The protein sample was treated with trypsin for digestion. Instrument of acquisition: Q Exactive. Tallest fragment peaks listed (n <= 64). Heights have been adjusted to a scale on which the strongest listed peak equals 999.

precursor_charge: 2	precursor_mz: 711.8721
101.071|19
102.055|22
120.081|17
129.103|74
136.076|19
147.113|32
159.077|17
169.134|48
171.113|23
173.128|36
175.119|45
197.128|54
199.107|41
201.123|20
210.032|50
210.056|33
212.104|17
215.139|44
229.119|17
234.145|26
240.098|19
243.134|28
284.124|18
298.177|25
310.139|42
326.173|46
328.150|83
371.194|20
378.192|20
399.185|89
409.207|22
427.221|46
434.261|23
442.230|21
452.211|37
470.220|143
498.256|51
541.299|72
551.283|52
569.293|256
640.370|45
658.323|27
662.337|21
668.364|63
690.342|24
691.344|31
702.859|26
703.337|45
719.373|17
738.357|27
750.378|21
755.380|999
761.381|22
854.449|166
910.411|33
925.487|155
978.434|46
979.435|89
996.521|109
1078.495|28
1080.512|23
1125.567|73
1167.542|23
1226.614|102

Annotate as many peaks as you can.
175.119 is y1 +R, 658.323 is y8, 755.380 is y9 +P, 378.192 is y9++, 854.449 is y10 +V, 925.487 is y11 +A, 996.521 is y12 +A, 1125.567 is y13 +E, 1226.614 is y14 +T, 662.337 is y15++ +P, 197.128 is b2 +VP, 298.177 is b3 +T, 427.221 is b4 +E, 498.256 is b5 +A, 569.293 is b6 +A, 668.364 is b7 +V, 738.357 is y9-NH3, 409.207 is b4-H2O, 551.283 is b6-H2O, 169.134 is a2, 541.299 is a6, 640.370 is a7, 702.859 is parent-H2O++, 159.077 is int SA, 171.113 is int AV, 199.107 is int PT, 212.104 is int PGG, 310.139 is int PTE-H2O, 328.150 is int PTE, 371.194 is int EAAV, 399.185 is int PTEA, 102.055 is imm(E)

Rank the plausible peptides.
VPTEAAVPGGSAGPGR 99%

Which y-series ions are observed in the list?
y1, y8, y9, y10, y11, y12, y13, y14 and y15.

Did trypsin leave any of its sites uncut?
None were missed.

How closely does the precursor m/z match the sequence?
By calculation the m/z is 711.8704, which means an error of +2.4 ppm.

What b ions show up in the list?
b2, b3, b4, b5, b6 and b7.